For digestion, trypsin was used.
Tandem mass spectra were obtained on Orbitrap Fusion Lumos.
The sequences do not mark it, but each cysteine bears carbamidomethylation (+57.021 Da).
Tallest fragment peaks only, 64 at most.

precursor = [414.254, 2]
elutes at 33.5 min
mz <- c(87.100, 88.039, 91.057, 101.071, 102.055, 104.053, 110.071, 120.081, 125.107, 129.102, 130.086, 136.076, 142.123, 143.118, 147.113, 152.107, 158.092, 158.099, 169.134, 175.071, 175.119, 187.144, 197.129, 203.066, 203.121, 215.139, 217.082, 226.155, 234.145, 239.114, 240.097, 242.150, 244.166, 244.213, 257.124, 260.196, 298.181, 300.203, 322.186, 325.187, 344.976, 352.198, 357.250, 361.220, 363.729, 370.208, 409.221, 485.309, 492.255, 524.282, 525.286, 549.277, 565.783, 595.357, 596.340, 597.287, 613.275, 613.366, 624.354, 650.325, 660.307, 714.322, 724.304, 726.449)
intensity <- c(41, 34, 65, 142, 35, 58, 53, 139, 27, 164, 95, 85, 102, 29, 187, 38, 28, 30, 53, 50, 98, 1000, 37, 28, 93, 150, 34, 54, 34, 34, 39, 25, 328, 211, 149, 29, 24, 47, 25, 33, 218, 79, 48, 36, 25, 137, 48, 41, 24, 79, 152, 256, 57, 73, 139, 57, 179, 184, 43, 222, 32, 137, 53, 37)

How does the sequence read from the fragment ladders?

Neutral precursor mass: 826.493 Da, from m/z 414.254 at charge 2+.

y series, C-terminal end first, starting from the mass of water plus a proton (19.018):
y1 147.113: +128.095 = K
y2 244.166: +97.053 = P
y3 357.250: +113.084 = L/I
y4 485.309: +128.059 = Q
y5 613.366: +128.057 = Q
y6 726.449: +113.083 = L/I
Last y -> MH+ (whole peptide): 101.05 = T

The peptide comes out as TLQQIPK, calculated mass 826.491 Da. The masses do not tell L from I, so that choice is not read from the ladders.

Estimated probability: 0.99
Interpreted peaks: 101.071 is immonium Q, 129.102 is y1-H2O, 130.086 is y1-NH3, 147.113 is y1, 187.144 is a2, 197.129 is b2-H2O, 215.139 is b2, 226.155 is y2-H2O, 244.166 is y2, 325.187 is b3-H2O, 357.250 is y3, 363.729 is y6^2+, 370.208 is internal LQQ, 485.309 is y4, 596.340 is y5-NH3, 613.366 is y5, 726.449 is y6